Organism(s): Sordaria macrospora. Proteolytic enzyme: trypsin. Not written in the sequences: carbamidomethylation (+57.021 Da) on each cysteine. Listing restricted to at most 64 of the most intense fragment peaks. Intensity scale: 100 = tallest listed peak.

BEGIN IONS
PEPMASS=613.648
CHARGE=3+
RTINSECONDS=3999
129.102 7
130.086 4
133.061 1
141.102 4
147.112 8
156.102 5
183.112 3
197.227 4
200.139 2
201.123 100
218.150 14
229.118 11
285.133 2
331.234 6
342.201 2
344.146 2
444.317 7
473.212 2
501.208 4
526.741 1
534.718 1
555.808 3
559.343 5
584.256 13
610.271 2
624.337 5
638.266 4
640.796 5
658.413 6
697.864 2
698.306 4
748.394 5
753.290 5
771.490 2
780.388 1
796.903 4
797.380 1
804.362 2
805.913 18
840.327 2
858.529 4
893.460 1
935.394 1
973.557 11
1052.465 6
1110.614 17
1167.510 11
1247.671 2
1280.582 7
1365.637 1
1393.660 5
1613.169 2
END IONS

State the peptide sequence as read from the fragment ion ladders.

For precursor m/z 613.648 and charge 3+: neutral mass 1837.922 Da.

y series read C-terminus first; origin at water plus a proton (19.018):
y1 147.112: +128.094 = K
y2 218.150: +71.038 = A
y3 331.234: +113.084 = L/I
y4 444.317: +113.083 = L/I
y5 559.343: +115.026 = D
y6 658.413: +99.070 = V
y7 771.490: +113.077 = L/I
y8 858.529: +87.039 = S
y9 973.557: +115.028 = D
y10 1110.614: +137.057 = H
y11 1247.671: +137.057 = H
Remaining mass between the last y ion and MH+: 591.26 = a gap, left open

b ions in order from the N-terminus, measured from a proton (1.007):
b2 229.118: +228.111 = a gap that fits D + L/I, or E + V, or M + P (order open)
b3 344.146: +115.028 = D
b? 1280.582: +936.436 = a gap, left open

The complement of y 1247.671 lies 248.12 from b 344.146: a gap that fits F + T (order open)

These steps get as far as <gap 228.111>D<gap 248.12>HHDSLVDLLAK, leaving the gaps open. L is written for L/I.

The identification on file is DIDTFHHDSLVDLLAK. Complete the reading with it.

228.111: DI, 228.111 by calculation
248.12: TF, 248.116 by calculation
The peptide's calculated mass is 1837.921 Da.

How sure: 99%
Peaks accounted for: 201.123 is a2, 805.913 is y14++, 1110.614 is y10, 218.150 is y2, 229.118 is b2, 973.557 is y9, 147.112 is y1, 444.317 is y4, 129.102 is y1-H2O, 1280.582 is b11, 331.234 is y3, 658.413 is y6, 640.796 is b11++, 748.394 is y13++, 559.343 is y5, 624.337 is y11++, 130.086 is y1-NH3, 501.208 is internal-DTFH, 858.529 is y8, 796.903 is y14-H2O++, 698.306 is b12++, 555.808 is y10++, 200.139 is y2-H2O, 771.490 is y7, 1247.671 is y11, 344.146 is b3, 342.201 is internal-DLL, 697.864 is y12++, 285.133 is internal-FH, 534.718 is b9++